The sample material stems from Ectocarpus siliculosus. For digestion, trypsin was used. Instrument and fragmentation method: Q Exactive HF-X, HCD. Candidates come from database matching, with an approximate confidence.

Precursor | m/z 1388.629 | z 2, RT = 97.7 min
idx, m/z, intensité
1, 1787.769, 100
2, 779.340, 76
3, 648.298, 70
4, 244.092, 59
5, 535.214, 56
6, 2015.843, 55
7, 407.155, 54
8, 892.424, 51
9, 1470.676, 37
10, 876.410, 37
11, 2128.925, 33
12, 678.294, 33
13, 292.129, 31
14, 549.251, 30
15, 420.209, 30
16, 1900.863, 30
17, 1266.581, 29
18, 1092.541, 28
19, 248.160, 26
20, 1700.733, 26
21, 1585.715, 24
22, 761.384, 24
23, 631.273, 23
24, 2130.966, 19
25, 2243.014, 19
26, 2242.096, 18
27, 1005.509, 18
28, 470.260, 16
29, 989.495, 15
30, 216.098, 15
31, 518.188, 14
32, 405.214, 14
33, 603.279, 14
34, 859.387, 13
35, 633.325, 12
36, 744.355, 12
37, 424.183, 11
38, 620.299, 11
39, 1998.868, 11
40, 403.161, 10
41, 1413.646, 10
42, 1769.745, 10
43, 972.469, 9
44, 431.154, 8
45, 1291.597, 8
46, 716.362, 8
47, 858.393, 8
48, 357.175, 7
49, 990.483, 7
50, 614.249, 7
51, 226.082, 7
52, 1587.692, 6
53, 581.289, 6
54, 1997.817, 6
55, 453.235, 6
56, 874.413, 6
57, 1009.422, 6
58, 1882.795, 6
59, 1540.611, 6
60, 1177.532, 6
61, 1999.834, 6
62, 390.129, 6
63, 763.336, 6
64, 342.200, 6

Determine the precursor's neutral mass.
Result 2775.243 Da; calc: (m/z − 1.00728) × 2.

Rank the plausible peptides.
NEYQLLDISDDGFC[Propionamide]SLLTEEGDTK
Probability correct: 90%

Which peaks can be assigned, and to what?
a2 216.10 | b2-H2O 226.08 | b2 244.09 | y2 248.16 | internal YQ 292.13 | internal LLD 342.20 | b3-NH3 390.13 | internal YQL 405.21 | b3 407.16 | y4 420.21 | internal QLLD 470.26 | b4-NH3 518.19 | b4 535.21 | y5 549.25 | a5 620.30 | b5-NH3 631.27 | b5 648.30 | y6 678.29 | b6-NH3 744.36 | b6 761.38 | y7 779.34 | b7-H2O 858.39 | b7-NH3 859.39 | y8-H2O 874.41 | b7 876.41 | y8 892.42 | b8-NH3 972.47 | b8 989.50 | y9 1005.51 | y10 1092.54 | y11 1266.58 | y12 1413.65 | y13 1470.68 | y14 1585.72 | y15 1700.73 | y16-H2O 1769.75 | y16 1787.77 | y17 1900.86

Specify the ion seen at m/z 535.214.
At m/z 535.214: b4, corresponding to the first 4 residues (NEYQ), charge 1+.

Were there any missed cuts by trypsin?
None were missed.

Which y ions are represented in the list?
y2, y4, y5, y6, y7, y8, y9, y10, y11, y12, y13, y14, y15, y16 and y17.